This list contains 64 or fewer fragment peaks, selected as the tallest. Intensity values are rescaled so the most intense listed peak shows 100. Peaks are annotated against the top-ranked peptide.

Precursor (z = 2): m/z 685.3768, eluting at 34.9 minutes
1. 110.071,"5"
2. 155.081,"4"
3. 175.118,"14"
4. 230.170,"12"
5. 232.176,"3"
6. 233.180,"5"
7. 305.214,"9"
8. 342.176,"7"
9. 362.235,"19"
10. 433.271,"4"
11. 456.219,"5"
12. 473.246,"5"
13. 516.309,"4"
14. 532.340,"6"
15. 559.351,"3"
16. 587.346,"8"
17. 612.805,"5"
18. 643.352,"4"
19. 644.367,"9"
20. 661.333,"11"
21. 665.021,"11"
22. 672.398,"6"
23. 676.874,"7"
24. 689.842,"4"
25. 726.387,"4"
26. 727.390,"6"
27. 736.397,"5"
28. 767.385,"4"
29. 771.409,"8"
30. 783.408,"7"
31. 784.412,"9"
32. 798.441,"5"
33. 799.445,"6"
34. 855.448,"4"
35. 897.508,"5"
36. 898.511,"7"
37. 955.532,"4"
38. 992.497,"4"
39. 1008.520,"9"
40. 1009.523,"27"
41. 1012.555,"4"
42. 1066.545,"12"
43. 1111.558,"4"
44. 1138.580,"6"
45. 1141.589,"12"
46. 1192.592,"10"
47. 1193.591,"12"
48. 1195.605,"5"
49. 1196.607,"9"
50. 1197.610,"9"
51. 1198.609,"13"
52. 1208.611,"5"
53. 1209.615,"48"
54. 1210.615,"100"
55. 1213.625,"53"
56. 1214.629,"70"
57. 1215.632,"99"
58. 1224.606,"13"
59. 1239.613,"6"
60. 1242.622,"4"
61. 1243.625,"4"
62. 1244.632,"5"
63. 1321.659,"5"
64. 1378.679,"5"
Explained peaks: y1 +R 175.118 | y5 473.246 | y8 +PGV 726.387 | y9 +G 783.408 | y12 +PGA 1008.520 | b1 +(+304.21)-G 362.235 | b3 +PG 516.309 | b4 +A 587.346 | b5 +G 644.367 | b7 +PG 798.441 | b8 +V 897.508 | y3-NH3 342.176 | y5-NH3 456.219 | a4 559.351 | tag ion 305.214
Proposed peptide: (+304.21)-GPGAGPGVGGPSR (fairly confident)
Mods: a TMTpro tag on the N-terminus; Intensity explained: 14%; Cleavages seen: 7 of 12; Observed mass: 1368.739 Da

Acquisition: Sample organism: Homo sapiens. Digestion enzyme: trypsin. Measured on Orbitrap Exploris 480 (HCD).